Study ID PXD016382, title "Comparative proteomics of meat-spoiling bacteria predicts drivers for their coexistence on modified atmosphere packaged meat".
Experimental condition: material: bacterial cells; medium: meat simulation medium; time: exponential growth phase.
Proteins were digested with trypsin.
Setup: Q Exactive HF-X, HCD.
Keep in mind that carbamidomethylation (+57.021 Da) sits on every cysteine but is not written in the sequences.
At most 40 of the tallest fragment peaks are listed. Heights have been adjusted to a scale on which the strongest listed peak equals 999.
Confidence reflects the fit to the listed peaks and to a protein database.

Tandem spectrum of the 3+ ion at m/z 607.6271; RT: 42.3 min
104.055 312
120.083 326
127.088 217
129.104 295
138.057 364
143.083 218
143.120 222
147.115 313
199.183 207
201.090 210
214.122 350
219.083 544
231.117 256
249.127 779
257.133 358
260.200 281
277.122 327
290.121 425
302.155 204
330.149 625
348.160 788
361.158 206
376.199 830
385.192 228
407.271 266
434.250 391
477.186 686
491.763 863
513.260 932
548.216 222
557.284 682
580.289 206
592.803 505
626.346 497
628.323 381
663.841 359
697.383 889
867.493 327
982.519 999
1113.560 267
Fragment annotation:
982.519: y10
513.260: y5
697.383: y7
491.763: y10++
376.199: y4
348.160: b3
249.127: a2
477.186: b4-H2O
557.284: y11++
330.149: b3-H2O
219.083: internal AM[Oxidation]
592.803: y12++
626.346: y6
290.121: internal AM[Oxidation]A
434.250: y9++
628.323: y13++
663.841: y14++
257.133: y5++
214.122: internal AAA
867.493: y9
277.122: b2
120.083: imm. F
104.055: imm. M
1113.560: y11
143.083: internal AA
361.158: internal AM[Oxidation]AA
Ranked matches:
- EFAM[Oxidation]AAAMN[Deamidated]GIALHGGSR (high)
Mods: oxidation on M4 and deamidation on N9
Elemental formula: C76H121N23O25S2
Calculated monoisotopic mass: 1819.8345 Da
Bonds covered: 12 of 17
Protein: Transketolase (tkt, A0AAW9JZU0)
Location: 410-427
Measured neutral mass: 1819.859 Da